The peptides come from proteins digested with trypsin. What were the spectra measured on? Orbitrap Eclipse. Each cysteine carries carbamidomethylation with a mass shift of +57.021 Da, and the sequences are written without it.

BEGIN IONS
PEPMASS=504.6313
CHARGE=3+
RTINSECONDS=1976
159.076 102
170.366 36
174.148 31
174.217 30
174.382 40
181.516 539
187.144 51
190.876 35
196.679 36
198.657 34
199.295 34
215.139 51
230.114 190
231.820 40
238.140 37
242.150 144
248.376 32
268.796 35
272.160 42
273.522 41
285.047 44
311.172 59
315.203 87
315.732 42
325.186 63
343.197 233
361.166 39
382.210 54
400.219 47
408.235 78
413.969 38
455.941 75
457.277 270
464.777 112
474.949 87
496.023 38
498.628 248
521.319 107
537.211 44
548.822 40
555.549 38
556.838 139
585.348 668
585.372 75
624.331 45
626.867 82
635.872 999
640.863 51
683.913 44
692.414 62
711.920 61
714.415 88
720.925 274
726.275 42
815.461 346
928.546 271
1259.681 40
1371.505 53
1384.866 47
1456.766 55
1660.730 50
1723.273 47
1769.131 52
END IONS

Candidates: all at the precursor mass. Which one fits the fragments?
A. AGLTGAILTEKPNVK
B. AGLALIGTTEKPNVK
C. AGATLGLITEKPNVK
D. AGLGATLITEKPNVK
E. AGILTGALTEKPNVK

Answer: A
The counts of b and y ions that match are 16 for A, 9 for B, 10 for C, 12 for D and 11 for E.

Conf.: very strong
Marked peaks: TG internal at 159.076, LT-CO internal at 187.144, LT internal at 215.139, TGA internal at 230.114, b3 at 242.150, GLT internal at 272.160, PNV internal at 311.172, a4 at 315.203, b4-H2O at 325.186, b4 at 343.197, b5-H2O at 382.210, b5 at 400.219, y7++ at 408.235, y4 at 457.277, y8++ at 464.777, prec-H2O+++ at 498.628, y9++ at 521.319, y10++ at 556.838, y11++ at 585.348, y5 at 585.372, y12-H2O++ at 626.867, y12++ at 635.872, y13++ at 692.414, y14-H2O++ at 711.920, y6 at 714.415, y14++ at 720.925, y7 at 815.461, y8 at 928.546